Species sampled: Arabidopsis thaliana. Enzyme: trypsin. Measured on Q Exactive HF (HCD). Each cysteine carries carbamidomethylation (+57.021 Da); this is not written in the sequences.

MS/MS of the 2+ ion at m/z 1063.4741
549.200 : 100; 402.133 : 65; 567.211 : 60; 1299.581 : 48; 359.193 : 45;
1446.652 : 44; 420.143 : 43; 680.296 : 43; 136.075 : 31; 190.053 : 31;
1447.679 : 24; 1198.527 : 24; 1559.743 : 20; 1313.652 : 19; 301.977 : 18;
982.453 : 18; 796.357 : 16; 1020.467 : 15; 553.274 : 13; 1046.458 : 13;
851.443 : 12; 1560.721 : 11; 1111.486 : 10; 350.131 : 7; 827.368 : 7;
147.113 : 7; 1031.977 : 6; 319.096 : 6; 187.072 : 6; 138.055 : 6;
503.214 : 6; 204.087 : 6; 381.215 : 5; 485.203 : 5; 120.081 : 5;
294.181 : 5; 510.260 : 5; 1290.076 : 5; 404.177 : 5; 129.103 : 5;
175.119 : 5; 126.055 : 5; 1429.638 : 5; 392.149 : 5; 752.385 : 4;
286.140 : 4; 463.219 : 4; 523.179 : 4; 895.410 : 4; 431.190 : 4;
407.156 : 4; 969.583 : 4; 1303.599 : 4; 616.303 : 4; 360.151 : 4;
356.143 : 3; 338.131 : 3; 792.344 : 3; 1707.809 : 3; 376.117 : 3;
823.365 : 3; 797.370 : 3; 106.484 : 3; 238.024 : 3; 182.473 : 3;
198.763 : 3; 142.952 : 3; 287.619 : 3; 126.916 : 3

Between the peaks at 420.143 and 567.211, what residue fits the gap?
The distance between the peaks is 147.068, which fits the residue mass of phenylalanine (F), 147.068.

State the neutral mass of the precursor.
In daltons, 2124.934, from (m/z − 1.00728) × 2.

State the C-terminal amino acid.
It is lysine (K).

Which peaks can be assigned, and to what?
549.200 is b4-H2O, 402.133 is b3-H2O, 567.211 is b4, 1299.581 is y12, 359.193 is y3, 1446.652 is y13, 420.143 is b3, 680.296 is b5, 190.053 is b1, 1198.527 is y11, 1559.743 is y14, 982.453 is y9, 796.357 is y7, 553.274 is y5, 827.368 is b6, 147.113 is y1, 319.096 is b2, 187.072 is int(EG), 503.214 is b4-CH4SO, 120.081 is F immonium, 129.103 is y1-H2O, 1429.638 is y13-NH3, 392.149 is a3, 356.143 is b3-CH4SO

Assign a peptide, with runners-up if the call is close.
* [Acetyl]-M[Oxidation]ETFLFTSESVNEGHPDK - 99%

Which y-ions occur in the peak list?
y1, y3, y5, y7, y9, y11, y12, y13 and y14.

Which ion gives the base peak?
The peak at m/z 549.200 is assigned to b4-H2O, which represents the first 4 residues (METF), charge 1+ after loss of water.

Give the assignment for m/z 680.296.
The peak at m/z 680.296 is the ion b5, which here means the first 5 residues (METFL), charge 1+.

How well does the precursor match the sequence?
The deviation from the calculated m/z of 1063.4728 is +1.2 ppm.